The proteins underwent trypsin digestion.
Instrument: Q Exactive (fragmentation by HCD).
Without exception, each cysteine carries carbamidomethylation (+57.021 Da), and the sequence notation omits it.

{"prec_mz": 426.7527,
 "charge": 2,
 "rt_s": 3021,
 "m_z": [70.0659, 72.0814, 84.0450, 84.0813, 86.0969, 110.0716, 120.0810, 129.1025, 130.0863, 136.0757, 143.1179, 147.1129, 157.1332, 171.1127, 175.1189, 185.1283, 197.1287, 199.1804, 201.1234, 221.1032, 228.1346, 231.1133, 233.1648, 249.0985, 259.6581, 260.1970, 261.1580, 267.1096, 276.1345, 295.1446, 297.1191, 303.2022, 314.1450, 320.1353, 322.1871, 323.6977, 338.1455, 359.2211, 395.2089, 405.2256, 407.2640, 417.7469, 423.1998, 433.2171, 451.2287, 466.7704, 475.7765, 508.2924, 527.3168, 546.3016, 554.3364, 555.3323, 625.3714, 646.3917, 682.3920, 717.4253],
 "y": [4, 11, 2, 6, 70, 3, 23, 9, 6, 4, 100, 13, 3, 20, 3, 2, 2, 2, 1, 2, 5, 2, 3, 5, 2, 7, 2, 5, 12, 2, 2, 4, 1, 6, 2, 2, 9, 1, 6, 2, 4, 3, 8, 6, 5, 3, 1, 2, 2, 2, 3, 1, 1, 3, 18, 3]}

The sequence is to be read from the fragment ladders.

The precursor, m/z 426.7527 with charge state 2+, has neutral mass 851.491 Da.

y series read C-terminus first; origin at water plus a proton (19.018):
y1 147.1129: +128.0951 = K
y2 260.1970: +113.0841 = L/I
y3 407.2640: +147.0670 = F
y4 554.3364: +147.0724 = F
y5 625.3714: +71.0350 = A
y6 682.3920: +57.0206 = G
Going from the last y ion to the whole peptide (MH+): 170.11 = a gap that could be A + V, or G + L/I

From a start of one proton (1.007), the b ions read from the N-terminal end:
b2 171.1127: +170.1054 = a gap that could be A + V, or G + L/I
b3 228.1346: +57.0219 = G

These steps get as far as [gap 170.1054]GAFFLK, leaving the gaps open. L = Leu or Ile.

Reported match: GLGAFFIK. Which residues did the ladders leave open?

The gap of 170.1054 is GL, calculated 170.106.
The peptide's calculated mass is 851.491 Da.

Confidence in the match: high, 99%
Marked peaks: y1 at 147.11; y2 at 260.20; y3 at 407.26; y4 at 554.34; y5 at 625.37; y6 at 682.39; b2 at 171.11; b3 at 228.13; y1-H2O at 129.10; y1-NH3 at 130.09; a2 at 143.12; prec-H2O++ at 417.75; int FI-CO at 233.16; int FI at 261.16; int GAF at 276.13; int FF at 295.14; int GAFF at 423.20; immonium K-NH3 at 84.08; immonium L/I at 86.10; immonium F at 120.08